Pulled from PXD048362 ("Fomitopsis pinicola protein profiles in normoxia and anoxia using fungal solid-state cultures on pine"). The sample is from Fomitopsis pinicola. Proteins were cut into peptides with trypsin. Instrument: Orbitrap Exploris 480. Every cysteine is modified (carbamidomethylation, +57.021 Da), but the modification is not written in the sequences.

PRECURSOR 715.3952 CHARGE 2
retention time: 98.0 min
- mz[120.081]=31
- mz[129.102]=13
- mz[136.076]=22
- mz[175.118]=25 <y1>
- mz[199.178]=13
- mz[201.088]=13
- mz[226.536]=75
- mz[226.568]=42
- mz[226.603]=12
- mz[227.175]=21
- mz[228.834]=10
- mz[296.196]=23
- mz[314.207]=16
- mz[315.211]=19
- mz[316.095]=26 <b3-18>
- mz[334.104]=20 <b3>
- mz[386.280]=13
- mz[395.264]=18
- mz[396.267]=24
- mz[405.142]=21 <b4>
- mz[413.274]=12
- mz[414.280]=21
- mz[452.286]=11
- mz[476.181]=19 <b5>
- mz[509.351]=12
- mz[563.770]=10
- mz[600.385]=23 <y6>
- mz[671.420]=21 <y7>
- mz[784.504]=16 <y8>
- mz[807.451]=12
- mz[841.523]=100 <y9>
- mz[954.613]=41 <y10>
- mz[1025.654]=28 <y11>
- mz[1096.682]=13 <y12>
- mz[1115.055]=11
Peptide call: DSMAAIGLAAAVLAR
ID confidence: 99%
PTMs: none
Theoretical neutral mass: 1428.7759 Da
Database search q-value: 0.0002
Neutral mass: 1428.776 Da
Order not fixed by the main ion series: D1-M3, A10-A14